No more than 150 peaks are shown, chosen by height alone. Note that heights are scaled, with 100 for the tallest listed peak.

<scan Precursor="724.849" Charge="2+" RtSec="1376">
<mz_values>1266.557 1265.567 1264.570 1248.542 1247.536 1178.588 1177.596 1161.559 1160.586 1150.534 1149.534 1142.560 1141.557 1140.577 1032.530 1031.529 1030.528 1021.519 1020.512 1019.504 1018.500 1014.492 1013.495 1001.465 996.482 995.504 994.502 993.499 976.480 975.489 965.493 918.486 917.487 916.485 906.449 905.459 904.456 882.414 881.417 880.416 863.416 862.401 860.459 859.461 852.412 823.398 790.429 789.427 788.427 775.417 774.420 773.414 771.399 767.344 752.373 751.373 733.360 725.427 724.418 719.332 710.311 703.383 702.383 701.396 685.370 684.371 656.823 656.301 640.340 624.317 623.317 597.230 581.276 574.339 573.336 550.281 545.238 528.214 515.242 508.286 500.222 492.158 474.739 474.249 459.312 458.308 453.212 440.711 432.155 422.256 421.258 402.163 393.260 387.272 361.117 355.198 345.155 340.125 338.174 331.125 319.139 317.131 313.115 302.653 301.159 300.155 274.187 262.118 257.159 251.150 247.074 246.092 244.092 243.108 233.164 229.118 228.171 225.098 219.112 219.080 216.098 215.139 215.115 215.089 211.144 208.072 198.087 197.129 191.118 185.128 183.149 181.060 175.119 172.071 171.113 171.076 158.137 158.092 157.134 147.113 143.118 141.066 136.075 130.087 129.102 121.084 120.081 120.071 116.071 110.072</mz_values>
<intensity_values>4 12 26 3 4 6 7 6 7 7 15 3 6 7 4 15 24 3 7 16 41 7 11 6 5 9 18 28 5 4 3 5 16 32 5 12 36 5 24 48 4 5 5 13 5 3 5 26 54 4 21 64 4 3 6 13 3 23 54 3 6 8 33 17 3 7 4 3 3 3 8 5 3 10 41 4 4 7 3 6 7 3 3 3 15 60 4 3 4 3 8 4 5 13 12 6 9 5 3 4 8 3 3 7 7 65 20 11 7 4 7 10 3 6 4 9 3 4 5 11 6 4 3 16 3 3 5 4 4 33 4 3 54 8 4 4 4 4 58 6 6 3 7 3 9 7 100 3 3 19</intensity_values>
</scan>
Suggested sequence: ALDMNMAEDAIVR (0.99)
Chemical formula: C59H101N17O21S2
Bonds covered: 11 of 12
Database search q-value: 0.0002
Neutral mass: 1447.683 Da
Residues whose order the peaks leave open: A1-L2
Interpreted peaks: y1 at 175.119, y2 at 274.187, y3 at 387.272, y4 at 458.308, y5 at 573.336, y6 at 702.383, y7 at 773.414, y8 at 904.456, y9 at 1018.500, y10 at 1149.534, y11 at 1264.570, b2 at 185.128, b3 at 300.155, b5 at 545.238, y1-NH3 at 158.092, y2-NH3 at 257.159, y6-H2O at 684.371, y9-NH3 at 1001.465, y11-NH3 at 1247.536, b5-NH3 at 528.214, a2 at 157.134, internal DM-CO at 219.080, internal LD at 229.118, internal MN at 246.092, internal DM at 247.074, internal NMA at 317.131, internal DMN at 361.117, internal DMNM at 492.158, a2 isotope at 158.137, b3 isotope at 301.159, y4 isotope at 459.312, y5 isotope at 574.339, y6-H2O isotope at 685.370, y6 isotope at 703.383, y7 isotope at 774.420, y7 2nd isotope at 775.417, y8 isotope at 905.459, y9 isotope at 1019.504, y9 2nd isotope at 1020.512, y9 3rd isotope at 1021.519, y10 isotope at 1150.534, y11-NH3 isotope at 1248.542, y11 isotope at 1265.567

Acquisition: The sample was sourced from Brachypodium distachyon. Conditions of this sample: material: leaf; health: healthy; extract: co-immunoprecipitation eluate, in-gel trypsin digest. The protease used was trypsin. Instrument: Q Exactive HF; fragmentation: HCD.